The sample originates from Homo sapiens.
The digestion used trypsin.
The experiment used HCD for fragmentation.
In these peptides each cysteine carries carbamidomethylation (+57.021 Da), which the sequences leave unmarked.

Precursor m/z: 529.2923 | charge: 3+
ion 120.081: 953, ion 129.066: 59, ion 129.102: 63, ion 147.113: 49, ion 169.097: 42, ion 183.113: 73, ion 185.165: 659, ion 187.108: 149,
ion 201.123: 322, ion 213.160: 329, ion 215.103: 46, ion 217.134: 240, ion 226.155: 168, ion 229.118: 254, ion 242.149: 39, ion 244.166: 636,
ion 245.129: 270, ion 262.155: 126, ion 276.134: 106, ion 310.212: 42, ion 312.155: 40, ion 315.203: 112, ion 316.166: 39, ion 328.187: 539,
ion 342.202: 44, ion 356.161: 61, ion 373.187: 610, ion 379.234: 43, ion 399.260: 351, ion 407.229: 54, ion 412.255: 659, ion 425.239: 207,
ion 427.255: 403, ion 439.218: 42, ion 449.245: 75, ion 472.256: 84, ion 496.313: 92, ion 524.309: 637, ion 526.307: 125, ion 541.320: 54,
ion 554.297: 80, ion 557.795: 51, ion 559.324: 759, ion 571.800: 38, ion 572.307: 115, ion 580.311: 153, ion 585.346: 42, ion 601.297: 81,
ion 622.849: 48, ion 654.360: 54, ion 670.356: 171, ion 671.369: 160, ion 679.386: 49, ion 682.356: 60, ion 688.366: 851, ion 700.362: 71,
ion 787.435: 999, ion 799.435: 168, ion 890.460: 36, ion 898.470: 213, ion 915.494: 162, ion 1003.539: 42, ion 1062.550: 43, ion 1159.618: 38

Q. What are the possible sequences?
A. LVDVPFQVEFPAPK (confident, 99%)

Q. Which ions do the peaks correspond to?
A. 120.081 imm(F), 129.102 y1-H2O, 147.113 y1, 169.097 internal PA, 185.165 a2, 187.108 internal VD-CO, 201.123 internal VE-CO, 213.160 b2, 215.103 internal VD, 217.134 internal PF-CO, 226.155 y2-H2O, 229.118 internal VE, 244.166 y2, 245.129 internal PF, 276.134 internal FQ, 312.155 internal DVP, 315.203 y3, 316.166 internal FPA, 328.187 b3, 373.187 internal PFQ, 399.260 a4, 412.255 y4, 427.255 b4, 449.245 y8-H2O^2+, 472.256 internal VPFQ, 496.313 a5, 524.309 b5, 559.324 y5, 571.800 y10-NH3^2+, 580.311 y10^2+, 601.297 internal PFQVE, 670.356 y6-H2O, 688.366 y6, 787.435 y7, 799.435 b7, 898.470 y8-NH3, 915.494 y8, 1159.618 y10

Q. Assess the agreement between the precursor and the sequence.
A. Expected m/z 529.2923; deviation -0.1 ppm.

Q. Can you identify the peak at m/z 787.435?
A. Assignment for m/z 787.435: y7, i.e. the last 7 residues (VEFPAPK), charge 1+.

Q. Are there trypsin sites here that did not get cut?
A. No missed sites.